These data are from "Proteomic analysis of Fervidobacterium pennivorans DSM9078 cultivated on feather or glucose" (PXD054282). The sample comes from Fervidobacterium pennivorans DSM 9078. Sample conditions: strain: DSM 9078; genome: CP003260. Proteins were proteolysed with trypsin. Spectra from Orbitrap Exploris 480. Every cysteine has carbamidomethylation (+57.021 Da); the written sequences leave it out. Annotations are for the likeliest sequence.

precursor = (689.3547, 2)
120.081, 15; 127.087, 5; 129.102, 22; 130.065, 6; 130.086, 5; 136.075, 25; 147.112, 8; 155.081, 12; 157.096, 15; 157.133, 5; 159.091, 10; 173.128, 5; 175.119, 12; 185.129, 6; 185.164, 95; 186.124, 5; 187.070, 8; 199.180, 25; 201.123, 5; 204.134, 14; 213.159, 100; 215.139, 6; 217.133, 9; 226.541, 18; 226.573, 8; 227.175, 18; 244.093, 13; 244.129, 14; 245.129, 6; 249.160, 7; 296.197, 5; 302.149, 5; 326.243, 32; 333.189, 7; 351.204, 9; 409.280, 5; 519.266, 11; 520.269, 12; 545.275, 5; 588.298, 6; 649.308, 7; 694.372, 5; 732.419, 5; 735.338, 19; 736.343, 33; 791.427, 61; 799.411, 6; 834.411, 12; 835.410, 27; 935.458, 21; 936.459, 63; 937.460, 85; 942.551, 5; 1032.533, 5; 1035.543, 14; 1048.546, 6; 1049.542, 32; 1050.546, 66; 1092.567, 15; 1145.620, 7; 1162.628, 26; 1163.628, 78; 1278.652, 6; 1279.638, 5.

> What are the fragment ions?
y1 at 147.11, y2 at 204.13, y3 at 351.20, y6 at 694.37, y7 at 791.43, y9 at 1035.54, y10 at 1092.57, y12 at 1278.65, b2 at 157.10, y1-NH3 at 130.09, y2-H2O at 186.12, y3-H2O at 333.19, a2 at 129.10, Imm-F at 120.08

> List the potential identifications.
{"VGEGPFPTELFGK": "99%"}